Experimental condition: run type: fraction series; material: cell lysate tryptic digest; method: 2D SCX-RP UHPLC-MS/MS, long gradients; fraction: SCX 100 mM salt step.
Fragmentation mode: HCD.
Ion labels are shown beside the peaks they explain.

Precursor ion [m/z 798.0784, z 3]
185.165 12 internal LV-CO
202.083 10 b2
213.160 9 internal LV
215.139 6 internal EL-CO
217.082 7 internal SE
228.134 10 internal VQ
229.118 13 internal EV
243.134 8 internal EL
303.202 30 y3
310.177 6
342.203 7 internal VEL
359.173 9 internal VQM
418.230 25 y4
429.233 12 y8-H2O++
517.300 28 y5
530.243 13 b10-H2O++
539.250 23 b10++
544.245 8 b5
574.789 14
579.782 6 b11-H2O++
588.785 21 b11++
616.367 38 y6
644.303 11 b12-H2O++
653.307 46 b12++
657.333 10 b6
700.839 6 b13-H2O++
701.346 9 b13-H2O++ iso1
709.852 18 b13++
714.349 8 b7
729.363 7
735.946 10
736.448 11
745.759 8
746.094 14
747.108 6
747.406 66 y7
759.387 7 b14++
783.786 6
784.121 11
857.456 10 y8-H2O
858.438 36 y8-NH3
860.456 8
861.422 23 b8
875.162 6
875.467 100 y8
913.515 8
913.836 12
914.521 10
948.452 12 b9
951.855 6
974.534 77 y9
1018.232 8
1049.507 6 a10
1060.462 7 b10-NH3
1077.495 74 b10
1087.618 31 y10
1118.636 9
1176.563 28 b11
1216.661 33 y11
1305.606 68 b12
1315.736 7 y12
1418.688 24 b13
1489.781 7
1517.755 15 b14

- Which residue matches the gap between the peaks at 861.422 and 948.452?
  The residue matching the gap of 87.030 is serine (S), residue mass 87.032.

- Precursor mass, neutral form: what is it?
  2391.213 Da, calculated as (m/z − 1.00728) × 3.

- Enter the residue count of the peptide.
  Peptide length = 22 residues.

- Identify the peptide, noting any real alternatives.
  SNADRLGFSEVELVQMVVDGVK
How sure: 0.99

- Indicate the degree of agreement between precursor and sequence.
  Against the calculated m/z of 798.0774, the error is +1.2 ppm.

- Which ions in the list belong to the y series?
  y3, y4, y5, y6, y7, y8, y9, y10, y11 and y12.

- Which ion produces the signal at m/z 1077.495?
  The peak at m/z 1077.495 belongs to b10, i.e. the first 10 residues (SNADRLGFSE), charge 1+.

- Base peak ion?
  The ion at m/z 875.467 is y8, corresponding to the last 8 residues (QMVVDGVK), charge 1+.